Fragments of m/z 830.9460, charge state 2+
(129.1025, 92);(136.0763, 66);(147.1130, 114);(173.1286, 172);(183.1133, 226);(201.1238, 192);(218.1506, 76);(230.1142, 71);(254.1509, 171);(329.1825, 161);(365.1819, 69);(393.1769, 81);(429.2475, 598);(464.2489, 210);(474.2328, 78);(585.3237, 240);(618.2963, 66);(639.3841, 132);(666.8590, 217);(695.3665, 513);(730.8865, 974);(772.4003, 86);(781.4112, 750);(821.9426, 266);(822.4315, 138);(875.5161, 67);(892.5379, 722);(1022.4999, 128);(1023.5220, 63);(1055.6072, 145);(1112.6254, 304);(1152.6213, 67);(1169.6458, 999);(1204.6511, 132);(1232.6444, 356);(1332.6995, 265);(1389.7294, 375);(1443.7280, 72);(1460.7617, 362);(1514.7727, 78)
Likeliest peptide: VTAGYGGYPRPLPGGAK (secure, 99%)
Theoretical neutral mass: 1659.8733 Da; Precursor error: +2.5 ppm; Explained intensity: 96%; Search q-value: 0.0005; Organism: Methanococcus maripaludis; Observed mass: 1659.877 Da; Order not fixed by the main ion series: P9-R10, P11-L12, P13-G15
Fragment annotation: {"147.11": "y1+ +K", "218.15": "y2+ +A", "429.25": "y5+ +PGG", "639.38": "y7+ +PL", "892.54": "y9+ +PR", "1055.61": "y10+ +Y", "1112.63": "y11+ +G", "1169.65": "y12+ +G", "585.32": "y12++", "1332.70": "y13+ +Y", "666.86": "y13++", "1389.73": "y14+ +G", "695.37": "y14++", "1460.76": "y15+ +A", "730.89": "y15++", "781.41": "y16++ +T", "201.12": "b2+ +VT", "329.18": "b4+ +AG", "1022.50": "b10+", "1232.64": "b12+ +PL", "1443.73": "b15+ +PGG", "1514.77": "b16+ +A", "129.10": "y1-H2O+", "875.52": "y9-NH3+", "1152.62": "y12-NH3+", "772.40": "y16-H2O++", "183.11": "b2-H2O+", "254.15": "b3-H2O+", "474.23": "b5-H2O+", "173.13": "a2+", "1204.65": "a12+", "821.94": "precursor-H2O++", "822.43": "precursor-NH3++", "230.11": "int TAG", "393.18": "int TAGY", "136.08": "imm Y"}

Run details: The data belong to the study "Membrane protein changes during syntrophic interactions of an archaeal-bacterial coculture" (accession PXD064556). Species in the dataset: Nitratidesulfovibrio vulgaris str. Hildenborough and Methanococcus maripaludis S2. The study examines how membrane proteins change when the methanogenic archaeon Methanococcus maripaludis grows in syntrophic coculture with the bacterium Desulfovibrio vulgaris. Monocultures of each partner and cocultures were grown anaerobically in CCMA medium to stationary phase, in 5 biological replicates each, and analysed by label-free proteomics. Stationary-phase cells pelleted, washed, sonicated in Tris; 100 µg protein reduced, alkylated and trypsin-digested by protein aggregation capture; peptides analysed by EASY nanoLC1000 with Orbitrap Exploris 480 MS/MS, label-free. Sample conditions: treatment: monoculture; material: whole cells; medium: CCMA medium, anaerobic, 37 °C; time: stationary phase. The protein sample was treated with trypsin for digestion. Fragmentation by HCD; spectra measured on Orbitrap Exploris 480.